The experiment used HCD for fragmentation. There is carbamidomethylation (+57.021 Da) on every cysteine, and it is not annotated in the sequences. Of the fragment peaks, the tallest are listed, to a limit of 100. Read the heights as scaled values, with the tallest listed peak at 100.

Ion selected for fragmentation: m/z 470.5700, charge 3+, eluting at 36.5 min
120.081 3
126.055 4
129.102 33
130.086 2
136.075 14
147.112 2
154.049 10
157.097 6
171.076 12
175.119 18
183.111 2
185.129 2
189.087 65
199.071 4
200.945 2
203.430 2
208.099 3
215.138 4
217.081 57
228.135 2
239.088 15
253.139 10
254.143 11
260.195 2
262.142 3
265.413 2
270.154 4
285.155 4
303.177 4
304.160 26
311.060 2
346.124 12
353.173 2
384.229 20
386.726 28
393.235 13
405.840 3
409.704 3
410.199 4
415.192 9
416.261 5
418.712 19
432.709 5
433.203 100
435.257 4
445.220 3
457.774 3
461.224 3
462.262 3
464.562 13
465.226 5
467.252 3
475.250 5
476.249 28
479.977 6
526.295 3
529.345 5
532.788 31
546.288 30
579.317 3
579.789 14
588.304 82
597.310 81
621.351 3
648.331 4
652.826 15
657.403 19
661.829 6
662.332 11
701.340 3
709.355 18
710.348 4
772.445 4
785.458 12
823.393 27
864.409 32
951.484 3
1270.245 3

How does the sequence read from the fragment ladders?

From precursor m/z 470.5700 and charge 3+, the neutral mass comes to 1408.688 Da.

y series, C-terminal residue first, counted from water plus a proton (19.018):
y1 175.119: +156.101 = R
y2 304.160: +129.041 = E
y3 433.203: +129.043 = E
y4 546.288: +113.085 = L/I
y5 709.355: +163.067 = Y
y6 823.393: +114.038 = N
y7 951.484: +128.091 = K
Subtracting the last y ion from MH+: 458.21 = a gap (residues unknown)

b ladder (N-terminus first), start = proton (1.007):
b2 217.081: +216.074 = possibly D + T, or E + S (order not shown)
b3 346.124: +129.043 = E
b? 701.340: +355.216 = a gap (residues unknown)
b? 864.409: +163.069 = Y

b 346.124 plus y 951.484 differs from the neutral mass plus two protons by 113.09 = L/I

Reading, N- to C-terminus: <gap 216.074>ELKNYLEER (unresolved stretches are given as masses). L stands for leucine or isoleucine, which have the same mass.

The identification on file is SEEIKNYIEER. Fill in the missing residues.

Gap 216.074 -> SE (216.075)
Total: 1408.683 Da calculated, 1408.688 Da from the precursor.

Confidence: fairly high
Annotated peaks: 136.075 imm Y | 175.119 y1 | 189.087 a2 | 199.071 b2-H2O | 208.099 y3-H2O 2+ | 217.081 b2 | 304.160 y2 | 346.124 b3 | 415.192 y3-H2O | 432.709 b7 2+ | 433.203 y3 | 464.562 precursor-H2O 3+ | 476.249 y7 2+ | 532.788 y8 2+ | 546.288 y4 | 588.304 y9-H2O 2+ | 597.310 y9 2+ | 652.826 y10-H2O 2+ | 661.829 y10 2+ | 701.340 b6 | 709.355 y5 | 823.393 y6 | 864.409 b7 | 951.484 y7